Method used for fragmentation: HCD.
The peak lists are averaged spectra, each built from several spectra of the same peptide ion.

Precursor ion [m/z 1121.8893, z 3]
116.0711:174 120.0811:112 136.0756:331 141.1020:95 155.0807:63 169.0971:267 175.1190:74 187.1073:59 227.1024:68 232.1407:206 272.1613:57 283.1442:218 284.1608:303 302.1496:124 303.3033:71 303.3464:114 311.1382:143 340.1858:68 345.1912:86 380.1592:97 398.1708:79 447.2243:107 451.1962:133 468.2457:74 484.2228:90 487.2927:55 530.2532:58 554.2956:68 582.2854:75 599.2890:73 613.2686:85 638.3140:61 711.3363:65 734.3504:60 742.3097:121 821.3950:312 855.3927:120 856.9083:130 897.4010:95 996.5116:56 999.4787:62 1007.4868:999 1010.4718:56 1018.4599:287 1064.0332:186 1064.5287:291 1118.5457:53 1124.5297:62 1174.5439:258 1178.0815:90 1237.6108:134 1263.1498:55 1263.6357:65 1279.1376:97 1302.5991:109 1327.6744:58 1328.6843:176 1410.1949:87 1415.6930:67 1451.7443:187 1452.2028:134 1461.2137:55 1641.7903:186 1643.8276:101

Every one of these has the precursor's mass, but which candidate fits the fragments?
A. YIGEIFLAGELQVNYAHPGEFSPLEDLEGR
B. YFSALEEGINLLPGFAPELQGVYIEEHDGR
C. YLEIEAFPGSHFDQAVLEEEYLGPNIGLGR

YFSALEEGINLLPGFAPELQGVYIEEHDGR, option B. Matched b and y ions by option: 2 for A, 23 for B and 2 for C.

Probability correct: 99%
What each peak is: imm(F) at 120.0811, imm(Y) at 136.0756, internal AP-CO at 141.1020, internal PG at 155.0807, internal AP at 169.0971, y_1+ at 175.1190, internal PE at 227.1024, y_2+ at 232.1407, internal SAL at 272.1613, a_2+ at 283.1442, internal PGF at 302.1496, b_2+ at 311.1382, internal PEL at 340.1858, b_3-H2O+ at 380.1592, b_3+ at 398.1708, b_4-H2O+ at 451.1962, internal PELQ at 468.2457, y_4+ at 484.2228, a_5+ at 554.2956, b_5+ at 582.2854, internal PGFAPE at 599.2890, y_5+ at 613.2686, b_6+ at 711.3363, y_6+ at 742.3097, y_14++ at 821.3950, y_7+ at 855.3927, y_15++ at 856.9083, b_8+ at 897.4010, y_18++ at 1007.4868, b_9+ at 1010.4718, y_8+ at 1018.4599, y_19++ at 1064.0332, y_19++ iso1 at 1064.5287, b_10+ at 1124.5297, y_10+ at 1174.5439, b_11+ at 1237.6108, y_11+ at 1302.5991, y_12+ at 1415.6930, y_14+ at 1641.7903